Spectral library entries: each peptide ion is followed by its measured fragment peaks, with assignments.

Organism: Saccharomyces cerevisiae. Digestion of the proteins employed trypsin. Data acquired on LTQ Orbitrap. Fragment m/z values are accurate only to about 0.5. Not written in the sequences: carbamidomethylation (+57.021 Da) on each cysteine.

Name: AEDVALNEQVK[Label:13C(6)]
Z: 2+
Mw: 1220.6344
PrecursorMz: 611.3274
peak_list:
- {x: 602.1, abundance: 999, label: "parent-18^2+"}
- {x: 807.5, abundance: 946, label: "y7"}
- {x: 593.2, abundance: 555}
- {x: 736.4, abundance: 541, label: "y6"}
- {x: 774.4, abundance: 521}
- {x: 503.4, abundance: 513}
- {x: 594.0, abundance: 396}
- {x: 599.4, abundance: 394, label: "b6"}
- {x: 1075.7, abundance: 366}
- {x: 806.9, abundance: 337}
- {x: 590.3, abundance: 247}
- {x: 915.1, abundance: 244}
- {x: 1021.5, abundance: 220, label: "y9"}
- {x: 316.2, abundance: 215, label: "b3"}
- {x: 848.5, abundance: 196}
- {x: 603.0, abundance: 195}
- {x: 558.6, abundance: 185}
- {x: 415.1, abundance: 179, label: "b4"}
- {x: 486.2, abundance: 169, label: "b5"}
- {x: 831.1, abundance: 165}
- {x: 906.6, abundance: 164, label: "y8"}
- {x: 794.5, abundance: 156}
- {x: 1058.6, abundance: 156}
- {x: 719.5, abundance: 152, label: "y6-17"}
- {x: 534.4, abundance: 149}
- {x: 447.2, abundance: 147}
- {x: 501.3, abundance: 140}
- {x: 959.7, abundance: 135}
- {x: 598.4, abundance: 128}
- {x: 355.5, abundance: 126}
- {x: 600.5, abundance: 121, label: "b6 isotope"}
- {x: 1213.5, abundance: 118}
- {x: 464.4, abundance: 117}
- {x: 815.8, abundance: 115}
- {x: 579.0, abundance: 107}
- {x: 581.0, abundance: 105}
- {x: 583.7, abundance: 104}
- {x: 507.7, abundance: 101}
- {x: 703.4, abundance: 98}
- {x: 1046.5, abundance: 97}
Probability correct: 0.99